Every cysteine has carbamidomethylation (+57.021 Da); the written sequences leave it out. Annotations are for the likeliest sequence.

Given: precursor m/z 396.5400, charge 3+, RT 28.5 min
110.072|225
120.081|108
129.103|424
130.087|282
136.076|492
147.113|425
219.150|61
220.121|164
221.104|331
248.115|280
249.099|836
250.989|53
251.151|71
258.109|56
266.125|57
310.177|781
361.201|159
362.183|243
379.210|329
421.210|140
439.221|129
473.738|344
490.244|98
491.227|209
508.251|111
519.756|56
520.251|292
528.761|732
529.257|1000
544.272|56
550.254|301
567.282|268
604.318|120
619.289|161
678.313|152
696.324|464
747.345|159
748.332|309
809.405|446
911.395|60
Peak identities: y1 at 147.11, y2 at 310.18, y3 at 439.22, y4 at 567.28, y5 at 696.32, y6 at 809.41, y7(2+) at 473.74, b3 at 379.21, y1-H2O at 129.10, y1-NH3 at 130.09, y3-H2O at 421.21, y4-NH3 at 550.25, y5-H2O at 678.31, y8-H2O(2+) at 528.76, y8-NH3(2+) at 529.26, b3-H2O at 361.20, b3-NH3 at 362.18, b5-NH3 at 604.32, int(HL) at 251.15, int(EQ) at 258.11, int(QH) at 266.13, int(QHLE) at 508.25, imm H at 110.07, imm Y at 136.08
Shortlist: {"IQHLEQEYK": 0.99}
Modifications: none; Molecular formula: C53H82N14O17; Monoisotopic mass: 1186.5982 Da; Cleavages seen: 7 of 8; From protein: Synaptonemal complex protein 1 (SYCP1, Q15431); Residues: 250-258; Taxon: Homo sapiens

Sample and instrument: The sample material stems from Homo sapiens. Proteins were subjected to digestion with trypsin. For these spectra the fragmentation method was HCD.